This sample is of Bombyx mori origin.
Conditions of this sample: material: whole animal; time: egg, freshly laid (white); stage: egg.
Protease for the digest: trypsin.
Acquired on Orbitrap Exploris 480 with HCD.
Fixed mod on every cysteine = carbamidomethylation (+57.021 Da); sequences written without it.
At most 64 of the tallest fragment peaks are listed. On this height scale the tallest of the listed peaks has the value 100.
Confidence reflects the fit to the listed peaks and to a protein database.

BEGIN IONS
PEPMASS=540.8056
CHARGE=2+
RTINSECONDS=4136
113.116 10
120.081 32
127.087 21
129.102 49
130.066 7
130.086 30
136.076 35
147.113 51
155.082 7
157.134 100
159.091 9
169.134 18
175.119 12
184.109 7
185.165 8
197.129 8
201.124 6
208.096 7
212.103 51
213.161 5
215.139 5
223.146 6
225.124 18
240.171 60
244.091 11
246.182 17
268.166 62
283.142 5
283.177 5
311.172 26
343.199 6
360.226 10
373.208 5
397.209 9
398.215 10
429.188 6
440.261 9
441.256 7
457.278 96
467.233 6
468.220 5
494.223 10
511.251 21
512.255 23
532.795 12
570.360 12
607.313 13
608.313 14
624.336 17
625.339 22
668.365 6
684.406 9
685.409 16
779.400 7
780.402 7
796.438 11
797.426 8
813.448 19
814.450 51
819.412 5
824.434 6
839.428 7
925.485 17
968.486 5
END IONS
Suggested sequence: [+26.0157]-LQENLPNVK (0.90)
Theoretical neutral mass: 1079.5975 Da
Mass error: -0.8 ppm
Backbone bonds with an ion: 7 of 8
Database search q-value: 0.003
Protein match: Egg-specific protein (693022, Q17219)
Location: 513-521
Neutral mass: 1079.597 Da
Order not shown by the fragments: L1-Q2
What each peak is:
457.278: y4
268.166: b2
240.171: a2
147.113: y1
129.102: y1-H2O
130.086: y1-NH3
311.172: internal PNV
511.251: b4
813.448: y7
246.182: y2
624.336: b5
607.313: b5-NH3
570.360: y5
494.223: b4-NH3
360.226: y3
684.406: y6
397.209: b3
343.199: y3-NH3